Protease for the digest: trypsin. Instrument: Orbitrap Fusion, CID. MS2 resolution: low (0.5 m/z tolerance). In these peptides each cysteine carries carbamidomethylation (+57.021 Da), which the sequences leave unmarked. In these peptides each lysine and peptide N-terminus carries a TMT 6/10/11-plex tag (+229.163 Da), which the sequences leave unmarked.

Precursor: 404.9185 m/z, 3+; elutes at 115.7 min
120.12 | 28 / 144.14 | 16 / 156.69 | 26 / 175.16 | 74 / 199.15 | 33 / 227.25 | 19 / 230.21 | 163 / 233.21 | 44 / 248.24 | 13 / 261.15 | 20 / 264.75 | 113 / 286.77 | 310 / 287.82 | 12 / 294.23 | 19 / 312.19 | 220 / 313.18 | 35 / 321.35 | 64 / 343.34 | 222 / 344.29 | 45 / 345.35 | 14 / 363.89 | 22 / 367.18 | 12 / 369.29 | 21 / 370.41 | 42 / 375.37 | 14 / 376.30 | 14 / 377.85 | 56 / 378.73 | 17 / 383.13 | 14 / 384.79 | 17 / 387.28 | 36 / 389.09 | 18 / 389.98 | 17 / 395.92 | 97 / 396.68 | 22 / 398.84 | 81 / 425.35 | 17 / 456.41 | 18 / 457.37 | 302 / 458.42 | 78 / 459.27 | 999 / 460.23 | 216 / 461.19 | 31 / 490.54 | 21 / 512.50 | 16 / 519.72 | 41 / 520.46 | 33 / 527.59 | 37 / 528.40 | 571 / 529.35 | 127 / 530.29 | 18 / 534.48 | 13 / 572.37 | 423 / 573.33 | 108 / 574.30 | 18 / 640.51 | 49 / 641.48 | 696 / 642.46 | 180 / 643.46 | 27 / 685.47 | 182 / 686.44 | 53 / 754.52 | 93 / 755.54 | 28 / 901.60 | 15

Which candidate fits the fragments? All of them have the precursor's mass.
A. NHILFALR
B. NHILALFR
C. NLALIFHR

Choice C, NLALIFHR. Looking at matched b and y ions, we get 6 for A, 5 for B and 17 for C.

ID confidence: high, 99%
Annotated peaks:
120.12 → imm(F)
156.69 → y2++
175.16 → y1
230.21 → y3++
264.75 → b3++
286.77 → y4++
312.19 → y2
321.35 → b4++
343.34 → y5++
344.29 → b1
377.85 → b5++
457.37 → b2
458.42 → b2 iso1
459.27 → y3
460.23 → y3 iso1
528.40 → b3
529.35 → b3 iso1
572.37 → y4
573.33 → y4 iso1
641.48 → b4
642.46 → b4 iso1
685.47 → y5
686.44 → y5 iso1
754.52 → b5
755.54 → b5 iso1
901.60 → b6